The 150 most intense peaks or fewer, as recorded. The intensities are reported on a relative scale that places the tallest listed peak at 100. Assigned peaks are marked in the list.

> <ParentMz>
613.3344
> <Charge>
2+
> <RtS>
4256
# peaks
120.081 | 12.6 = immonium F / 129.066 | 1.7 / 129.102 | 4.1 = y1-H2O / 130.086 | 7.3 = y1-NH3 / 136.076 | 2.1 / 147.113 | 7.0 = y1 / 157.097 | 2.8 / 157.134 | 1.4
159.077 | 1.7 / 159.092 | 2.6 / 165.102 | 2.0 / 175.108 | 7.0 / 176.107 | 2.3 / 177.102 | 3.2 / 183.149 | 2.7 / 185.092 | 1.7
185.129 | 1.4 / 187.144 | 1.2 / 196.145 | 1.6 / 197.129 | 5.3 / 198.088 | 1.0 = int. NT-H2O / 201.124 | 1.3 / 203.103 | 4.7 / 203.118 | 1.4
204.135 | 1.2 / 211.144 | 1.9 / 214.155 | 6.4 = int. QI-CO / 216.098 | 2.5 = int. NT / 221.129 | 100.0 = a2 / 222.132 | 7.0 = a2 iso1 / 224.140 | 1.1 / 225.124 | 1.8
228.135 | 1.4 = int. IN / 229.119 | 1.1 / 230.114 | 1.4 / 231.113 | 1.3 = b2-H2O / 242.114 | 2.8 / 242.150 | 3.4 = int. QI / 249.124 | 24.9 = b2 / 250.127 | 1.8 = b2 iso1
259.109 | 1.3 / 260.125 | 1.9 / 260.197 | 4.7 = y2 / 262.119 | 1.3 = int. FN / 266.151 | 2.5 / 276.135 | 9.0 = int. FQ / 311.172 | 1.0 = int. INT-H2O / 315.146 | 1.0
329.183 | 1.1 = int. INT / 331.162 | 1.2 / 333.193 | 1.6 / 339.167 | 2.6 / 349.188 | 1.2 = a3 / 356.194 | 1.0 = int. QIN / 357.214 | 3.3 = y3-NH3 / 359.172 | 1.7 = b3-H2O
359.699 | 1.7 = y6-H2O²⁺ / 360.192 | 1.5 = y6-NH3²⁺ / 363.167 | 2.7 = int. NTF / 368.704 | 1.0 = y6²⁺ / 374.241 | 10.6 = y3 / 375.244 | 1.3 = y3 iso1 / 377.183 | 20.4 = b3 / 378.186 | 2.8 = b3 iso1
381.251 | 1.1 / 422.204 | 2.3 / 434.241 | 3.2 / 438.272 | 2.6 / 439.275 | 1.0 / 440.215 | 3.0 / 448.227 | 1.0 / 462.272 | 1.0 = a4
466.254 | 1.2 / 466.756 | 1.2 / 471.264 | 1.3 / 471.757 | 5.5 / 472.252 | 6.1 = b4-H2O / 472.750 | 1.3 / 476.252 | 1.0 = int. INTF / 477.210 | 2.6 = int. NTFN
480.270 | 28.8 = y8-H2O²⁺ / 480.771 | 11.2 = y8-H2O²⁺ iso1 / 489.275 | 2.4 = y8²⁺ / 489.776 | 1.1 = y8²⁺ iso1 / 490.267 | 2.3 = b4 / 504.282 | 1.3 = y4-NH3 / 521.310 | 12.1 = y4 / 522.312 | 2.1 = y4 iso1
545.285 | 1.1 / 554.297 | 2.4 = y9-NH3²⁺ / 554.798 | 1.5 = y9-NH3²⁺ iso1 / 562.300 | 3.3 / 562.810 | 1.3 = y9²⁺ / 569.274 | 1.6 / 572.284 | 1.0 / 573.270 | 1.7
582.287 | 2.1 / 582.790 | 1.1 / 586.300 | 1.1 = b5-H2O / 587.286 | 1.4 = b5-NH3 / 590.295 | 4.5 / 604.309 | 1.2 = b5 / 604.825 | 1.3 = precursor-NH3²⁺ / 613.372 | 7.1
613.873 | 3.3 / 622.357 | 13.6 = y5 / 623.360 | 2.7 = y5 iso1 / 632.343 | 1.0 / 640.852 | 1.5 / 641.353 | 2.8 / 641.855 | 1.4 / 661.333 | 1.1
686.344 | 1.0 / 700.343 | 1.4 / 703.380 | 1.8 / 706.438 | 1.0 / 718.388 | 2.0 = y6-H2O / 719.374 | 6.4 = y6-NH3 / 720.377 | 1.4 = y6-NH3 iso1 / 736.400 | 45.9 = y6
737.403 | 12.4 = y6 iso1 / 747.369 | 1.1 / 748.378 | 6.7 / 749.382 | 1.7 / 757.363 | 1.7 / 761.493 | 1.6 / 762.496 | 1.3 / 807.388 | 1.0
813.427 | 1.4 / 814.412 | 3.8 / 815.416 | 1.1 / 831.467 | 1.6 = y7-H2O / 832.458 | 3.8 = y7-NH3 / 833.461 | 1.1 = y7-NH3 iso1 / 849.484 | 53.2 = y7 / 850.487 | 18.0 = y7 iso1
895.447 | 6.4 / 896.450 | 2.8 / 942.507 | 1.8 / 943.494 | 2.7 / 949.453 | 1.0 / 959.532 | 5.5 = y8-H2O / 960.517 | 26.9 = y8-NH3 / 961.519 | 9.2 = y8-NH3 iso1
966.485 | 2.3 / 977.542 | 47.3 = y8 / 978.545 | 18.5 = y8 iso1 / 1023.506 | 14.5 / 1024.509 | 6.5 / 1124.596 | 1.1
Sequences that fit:
* TFQINTFNLK: high
Modifications: none | Monoisotopic mass: 1224.6503 Da | Matched intensity: 75% | Backbone bonds with an ion: 9 of 9 | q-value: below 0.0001 | Precursor neutral mass: 1224.654 Da | Residues whose order the peaks leave open: none
Likely also present: TTGAFWQTWK (2+, m/z 613.31): 203.103: b2 | 260.125: b3 | 331.162: b4 | 333.193: y2 | 434.241: y3 | 562.300: y4 | 748.378: y5 | 895.447: y6 | 966.485: y7 | 1023.506: y8

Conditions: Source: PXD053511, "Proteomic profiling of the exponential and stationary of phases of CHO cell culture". The sample comes from Cricetulus griseus. The protease used was trypsin. Tandem mass spectra were obtained on Orbitrap Eclipse by means of HCD fragmentation.